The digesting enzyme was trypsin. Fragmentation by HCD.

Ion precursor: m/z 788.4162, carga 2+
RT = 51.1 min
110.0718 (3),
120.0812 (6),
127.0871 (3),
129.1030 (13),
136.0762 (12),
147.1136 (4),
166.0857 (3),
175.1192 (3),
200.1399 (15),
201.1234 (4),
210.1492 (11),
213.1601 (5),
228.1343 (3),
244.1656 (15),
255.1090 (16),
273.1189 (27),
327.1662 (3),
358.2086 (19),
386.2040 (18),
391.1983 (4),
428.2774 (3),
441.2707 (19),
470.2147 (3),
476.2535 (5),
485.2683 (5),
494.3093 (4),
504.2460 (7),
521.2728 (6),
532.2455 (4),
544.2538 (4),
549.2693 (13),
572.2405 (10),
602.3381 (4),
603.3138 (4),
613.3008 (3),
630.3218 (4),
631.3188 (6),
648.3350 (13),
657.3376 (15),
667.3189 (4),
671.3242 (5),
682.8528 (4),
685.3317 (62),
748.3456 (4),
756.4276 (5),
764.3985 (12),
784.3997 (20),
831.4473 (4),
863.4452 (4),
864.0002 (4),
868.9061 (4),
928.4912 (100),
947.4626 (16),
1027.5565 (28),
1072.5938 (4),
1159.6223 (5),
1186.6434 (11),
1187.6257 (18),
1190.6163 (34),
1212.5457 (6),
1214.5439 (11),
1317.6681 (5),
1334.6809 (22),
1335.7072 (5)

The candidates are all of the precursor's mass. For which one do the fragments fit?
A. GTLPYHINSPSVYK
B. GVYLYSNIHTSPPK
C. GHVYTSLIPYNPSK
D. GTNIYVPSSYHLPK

Option D: GTNIYVPSSYHLPK.

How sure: high, 99%
Peak labels:
- 110.0718: imm(H)
- 129.1030: y_1-18
- 136.0762: imm(Y)
- 147.1136: y_1
- 200.1399: int(NI-28)
- 228.1343: int(NI)
- 244.1656: y_2
- 255.1090: b_3-18
- 273.1189: b_3
- 358.2086: a_4
- 386.2040: b_4
- 391.1983: int(NIY)
- 494.3093: y_4
- 521.2728: a_5
- 532.2455: b_5-17
- 549.2693: b_5
- 630.3218: b_6-18
- 648.3350: b_6
- 685.3317: int(PSSYHL)
- 831.4473: y_7
- 928.4912: y_8
- 1027.5565: y_9
- 1190.6163: y_10